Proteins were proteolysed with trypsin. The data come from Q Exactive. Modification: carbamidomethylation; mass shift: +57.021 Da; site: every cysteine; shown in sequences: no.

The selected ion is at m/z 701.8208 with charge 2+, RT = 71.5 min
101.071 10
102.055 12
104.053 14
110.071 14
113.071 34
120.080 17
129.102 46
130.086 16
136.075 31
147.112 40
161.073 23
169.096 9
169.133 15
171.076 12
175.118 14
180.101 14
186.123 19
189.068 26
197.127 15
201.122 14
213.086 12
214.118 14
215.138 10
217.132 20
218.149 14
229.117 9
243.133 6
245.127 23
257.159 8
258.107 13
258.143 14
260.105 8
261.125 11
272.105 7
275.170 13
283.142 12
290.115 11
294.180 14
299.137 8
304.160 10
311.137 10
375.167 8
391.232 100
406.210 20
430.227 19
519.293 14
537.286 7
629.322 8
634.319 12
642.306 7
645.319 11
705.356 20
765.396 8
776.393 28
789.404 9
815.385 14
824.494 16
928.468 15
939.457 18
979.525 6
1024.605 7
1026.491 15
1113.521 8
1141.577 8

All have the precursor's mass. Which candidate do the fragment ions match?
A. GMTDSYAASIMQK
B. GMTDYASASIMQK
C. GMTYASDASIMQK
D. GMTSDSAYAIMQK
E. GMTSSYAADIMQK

Best fit: E
Matched b and y ion counts: 7 for A, 7 for B, 7 for C, 8 for D and 12 for E.

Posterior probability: 0.99
Ion assignments: y1 at 147.11 | y2 at 275.17 | y3 at 406.21 | y4 at 519.29 | y5 at 634.32 | y6 at 705.36 | y7 at 776.39 | y8 at 939.46 | y9 at 1026.49 | y10 at 1113.52 | b2 at 189.07 | b3 at 290.12 | y1-18 at 129.10 | y1-17 at 130.09 | y2-18 at 257.16 | y2-17 at 258.14 | b3-18 at 272.11 | a2 at 161.07 | int AAD at 258.11 | Imm-Q at 101.07 | Imm-M at 104.05 | Imm-Y at 136.08